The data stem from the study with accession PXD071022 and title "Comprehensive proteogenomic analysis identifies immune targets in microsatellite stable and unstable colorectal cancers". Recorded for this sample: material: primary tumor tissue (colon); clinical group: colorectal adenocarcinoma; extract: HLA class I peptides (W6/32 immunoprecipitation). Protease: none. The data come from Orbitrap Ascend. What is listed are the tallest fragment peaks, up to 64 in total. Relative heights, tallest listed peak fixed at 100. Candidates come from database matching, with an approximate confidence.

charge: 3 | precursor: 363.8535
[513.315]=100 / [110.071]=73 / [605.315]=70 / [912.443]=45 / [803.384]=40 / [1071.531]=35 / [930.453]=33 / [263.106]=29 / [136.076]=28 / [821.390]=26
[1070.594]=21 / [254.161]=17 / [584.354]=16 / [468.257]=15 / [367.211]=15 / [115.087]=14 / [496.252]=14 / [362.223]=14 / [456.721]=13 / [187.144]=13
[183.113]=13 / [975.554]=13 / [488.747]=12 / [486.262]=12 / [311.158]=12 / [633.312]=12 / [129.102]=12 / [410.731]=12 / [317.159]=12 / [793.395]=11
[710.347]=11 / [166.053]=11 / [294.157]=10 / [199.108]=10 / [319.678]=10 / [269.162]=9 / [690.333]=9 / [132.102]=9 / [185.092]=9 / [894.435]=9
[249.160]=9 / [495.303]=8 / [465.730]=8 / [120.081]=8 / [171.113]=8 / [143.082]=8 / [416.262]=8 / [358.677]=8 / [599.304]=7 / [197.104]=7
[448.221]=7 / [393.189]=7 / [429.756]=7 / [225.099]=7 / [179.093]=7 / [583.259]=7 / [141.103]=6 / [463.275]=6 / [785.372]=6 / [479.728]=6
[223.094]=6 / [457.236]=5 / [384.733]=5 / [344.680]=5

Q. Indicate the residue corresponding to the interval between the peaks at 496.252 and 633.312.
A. The separation is 137.060, consistent with histidine (H) at residue mass 137.059.

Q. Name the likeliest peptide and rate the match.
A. (pyro)-QVREHTSHL
Certainty: 99%

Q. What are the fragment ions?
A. 110.071 [immonium H] | 605.315 [a5] | 803.384 [b7-H2O] | 821.390 [b7] | 468.257 [a4] | 367.211 [b3] | 496.252 [b4] | 183.113 [a2] | 633.312 [b5] | 317.159 [b5++] | 793.395 [a7] | 269.162 [y2] | 132.102 [y1] | 358.677 [b6-H2O++] | 479.728 [b8++] | 457.236 [y4]

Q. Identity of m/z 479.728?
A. It is b8++ at m/z 479.728: the first 8 residues (QVREHTSH), charge 2+.

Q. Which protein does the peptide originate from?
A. Ribosome-binding protein 1 (RRBP1, Q9P2E9), residues 1193 to 1201.

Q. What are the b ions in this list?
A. b3, b4, b5, b7 and b8.